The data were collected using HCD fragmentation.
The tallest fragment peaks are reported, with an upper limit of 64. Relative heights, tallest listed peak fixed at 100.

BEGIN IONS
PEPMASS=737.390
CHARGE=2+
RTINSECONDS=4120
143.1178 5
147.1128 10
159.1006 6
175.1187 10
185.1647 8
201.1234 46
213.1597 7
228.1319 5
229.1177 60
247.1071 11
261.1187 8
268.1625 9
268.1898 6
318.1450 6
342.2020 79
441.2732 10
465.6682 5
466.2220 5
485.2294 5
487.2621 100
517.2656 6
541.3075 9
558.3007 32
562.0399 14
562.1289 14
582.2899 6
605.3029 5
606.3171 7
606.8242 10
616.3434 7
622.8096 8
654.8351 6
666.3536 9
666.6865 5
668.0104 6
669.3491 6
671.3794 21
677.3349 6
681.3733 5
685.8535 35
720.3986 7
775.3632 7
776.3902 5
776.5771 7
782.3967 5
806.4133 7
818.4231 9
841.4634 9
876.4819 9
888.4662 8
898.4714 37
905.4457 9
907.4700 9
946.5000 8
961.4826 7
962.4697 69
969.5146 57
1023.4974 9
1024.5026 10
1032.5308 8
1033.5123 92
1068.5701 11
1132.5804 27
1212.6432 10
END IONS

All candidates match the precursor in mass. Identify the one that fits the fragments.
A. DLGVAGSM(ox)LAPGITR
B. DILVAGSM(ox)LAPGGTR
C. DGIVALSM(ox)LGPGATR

B, namely DILVAGSM(ox)LAPGGTR.

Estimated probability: 0.99
Peak assignments:
* 175.1187 = y1
* 185.1647 = int. LV-28
* 201.1234 = a2
* 213.1597 = int. LV
* 228.1319 = int. VAG
* 229.1177 = b2
* 342.2020 = b3
* 441.2732 = b4
* 487.2621 = y5
* 517.2656 = y11(2+)
* 558.3007 = y6
* 671.3794 = y7
* 818.4231 = y8
* 898.4714 = b9-18
* 905.4457 = y9
* 962.4697 = y10
* 969.5146 = b10-18
* 1033.5123 = y11
* 1132.5804 = y12